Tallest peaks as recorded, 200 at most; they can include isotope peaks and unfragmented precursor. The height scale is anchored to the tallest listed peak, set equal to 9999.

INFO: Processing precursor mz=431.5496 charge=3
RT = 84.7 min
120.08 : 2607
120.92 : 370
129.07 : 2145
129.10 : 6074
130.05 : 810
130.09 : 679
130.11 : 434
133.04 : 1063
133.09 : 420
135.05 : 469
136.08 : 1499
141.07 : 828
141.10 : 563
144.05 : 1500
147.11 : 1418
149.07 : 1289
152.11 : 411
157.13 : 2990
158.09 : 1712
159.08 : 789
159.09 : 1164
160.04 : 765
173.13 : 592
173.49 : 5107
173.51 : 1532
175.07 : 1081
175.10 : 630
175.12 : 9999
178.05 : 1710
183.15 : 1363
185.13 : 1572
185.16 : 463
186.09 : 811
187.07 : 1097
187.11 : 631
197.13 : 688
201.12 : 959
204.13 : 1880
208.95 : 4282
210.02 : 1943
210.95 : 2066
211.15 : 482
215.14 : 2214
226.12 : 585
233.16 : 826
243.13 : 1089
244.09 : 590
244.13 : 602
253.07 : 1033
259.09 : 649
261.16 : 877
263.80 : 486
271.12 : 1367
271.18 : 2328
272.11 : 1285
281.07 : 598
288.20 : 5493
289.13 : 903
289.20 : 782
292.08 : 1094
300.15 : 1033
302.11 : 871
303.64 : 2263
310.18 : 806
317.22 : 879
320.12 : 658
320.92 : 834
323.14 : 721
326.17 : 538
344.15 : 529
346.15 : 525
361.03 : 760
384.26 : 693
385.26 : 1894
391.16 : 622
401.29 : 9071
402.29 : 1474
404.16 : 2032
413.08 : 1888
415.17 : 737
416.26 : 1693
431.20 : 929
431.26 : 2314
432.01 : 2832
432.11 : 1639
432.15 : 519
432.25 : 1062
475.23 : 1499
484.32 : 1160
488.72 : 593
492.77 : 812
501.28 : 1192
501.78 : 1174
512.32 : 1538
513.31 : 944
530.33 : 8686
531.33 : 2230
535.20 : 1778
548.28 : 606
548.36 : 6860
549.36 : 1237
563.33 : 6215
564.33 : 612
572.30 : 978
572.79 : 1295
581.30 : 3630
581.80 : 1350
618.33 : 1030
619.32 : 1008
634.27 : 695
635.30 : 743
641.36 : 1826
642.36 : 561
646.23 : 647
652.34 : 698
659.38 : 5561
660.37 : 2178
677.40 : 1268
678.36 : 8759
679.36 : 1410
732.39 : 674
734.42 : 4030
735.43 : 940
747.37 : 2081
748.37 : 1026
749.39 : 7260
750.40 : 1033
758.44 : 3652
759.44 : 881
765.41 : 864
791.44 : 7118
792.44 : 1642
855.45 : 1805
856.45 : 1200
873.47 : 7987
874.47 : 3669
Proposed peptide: MC[Carbamidomethyl]KDVEELLR
Confidence: very strong, 99%
Mods: carbamidomethylation on C2; Precursor mass error: +0.4 ppm; Matched intensity: 36%; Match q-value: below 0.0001; Source protein: Proline-serine-threonine phosphatase-interacting protein 1 (Pstpip1, P97814); Protein's organism: Mus musculus; Stretches of unproven order: none
Annotation: 175.12 y1, 288.20 y2, 401.29 y3, 530.33 y4, 659.38 y5, 758.44 y6, 873.47 y7, 501.28 y8²⁺, 581.30 y9²⁺, 292.08 b2, 535.20 b4, 634.27 b5, 158.09 y1-NH3, 271.18 y2-NH3, 384.26 y3-NH3, 512.32 y4-H2O, 641.36 y5-H2O, 855.45 y7-H2O, 492.77 y8-NH3²⁺, 572.30 y9-H2O²⁺, 572.79 y9-NH3²⁺, 404.16 internal C[Carbamidomethyl]KD, 133.04 immonium C(cam), 289.20 y2 M+1, 402.29 y3 M+1, 501.78 y8²⁺ M+1, 531.33 y4 M+1, 581.80 y9²⁺ M+1, 642.36 y5-H2O M+1, 660.37 y5 M+1, 759.44 y6 M+1, 856.45 y7-H2O M+1, 874.47 y7 M+1
Probable co-eluting peptide: AGGEFLLR, charge 2, m/z 431.74; its peaks: 129.07 b2, 186.09 b3, 548.36 y4, 677.40 y5, 734.42 y6, 791.44 y7

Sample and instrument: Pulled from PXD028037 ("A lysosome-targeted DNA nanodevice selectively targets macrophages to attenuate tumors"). Taxonomy: Mus musculus. Peptides were generated by digestion with trypsin. Spectra from Orbitrap Fusion Lumos, fragmentation method HCD.